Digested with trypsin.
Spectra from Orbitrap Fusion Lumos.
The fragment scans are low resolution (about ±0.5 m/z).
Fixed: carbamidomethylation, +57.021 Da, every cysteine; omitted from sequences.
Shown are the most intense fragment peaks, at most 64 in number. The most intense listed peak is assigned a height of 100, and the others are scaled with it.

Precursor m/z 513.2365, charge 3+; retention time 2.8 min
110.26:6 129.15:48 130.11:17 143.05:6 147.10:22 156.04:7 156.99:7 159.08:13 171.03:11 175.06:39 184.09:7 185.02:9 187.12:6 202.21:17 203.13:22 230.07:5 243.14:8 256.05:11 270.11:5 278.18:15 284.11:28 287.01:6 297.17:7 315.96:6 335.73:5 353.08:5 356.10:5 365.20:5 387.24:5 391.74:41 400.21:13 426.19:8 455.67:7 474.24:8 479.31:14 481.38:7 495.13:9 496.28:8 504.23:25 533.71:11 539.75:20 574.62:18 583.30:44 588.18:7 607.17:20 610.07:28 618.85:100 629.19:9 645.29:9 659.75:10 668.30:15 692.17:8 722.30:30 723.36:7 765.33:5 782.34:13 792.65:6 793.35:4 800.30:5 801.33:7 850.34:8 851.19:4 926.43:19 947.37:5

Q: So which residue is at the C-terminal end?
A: K, that is, lysine.

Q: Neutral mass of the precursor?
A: 1536.688 Da = 3 × (m/z − 1.00728).

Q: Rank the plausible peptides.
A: DSVASNNKDQNSMK
Certainty: 99%

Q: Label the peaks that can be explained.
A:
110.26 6 none
129.15 48 y1-H2O
130.11 17 none
143.05 6 none
147.10 22 y1
156.04 7 none
156.99 7 none
159.08 13 none
171.03 11 none
175.06 39 a2
184.09 7 none
185.02 9 b2-H2O
187.12 6 none
202.21 17 none
203.13 22 b2
230.07 5 none
243.14 8 none
256.05 11 none
270.11 5 none
278.18 15 y2
284.11 28 b3-H2O
287.01 6 none
297.17 7 none
315.96 6 none
335.73 5 b7-H2O²⁺
353.08 5 none
356.10 5 none
365.20 5 y3
387.24 5 none
391.74 41 none
400.21 13 none
426.19 8 none
455.67 7 none
474.24 8 none
479.31 14 y4
481.38 7 none
495.13 9 none
496.28 8 none
504.23 25 none
533.71 11 none
539.75 20 y9²⁺
574.62 18 none
583.30 44 y10²⁺
588.18 7 none
607.17 20 y5
610.07 28 none
618.85 100 y11²⁺
629.19 9 none
645.29 9 none
659.75 10 none
668.30 15 y12²⁺
692.17 8 none
722.30 30 y6
723.36 7 y6 iso1
765.33 5 none
782.34 13 none
792.65 6 none
793.35 4 none
800.30 5 none
801.33 7 none
850.34 8 y7
851.19 4 y7 iso1
926.43 19 none
947.37 5 none

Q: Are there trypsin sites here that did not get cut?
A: 1 missed: after K8.

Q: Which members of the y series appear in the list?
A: y1, y2, y3, y4, y5, y6, y7, y9, y10, y11 and y12.

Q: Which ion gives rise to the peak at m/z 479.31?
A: The ion y4 accounts for m/z 479.31: the last 4 residues (NSMK), charge 1+.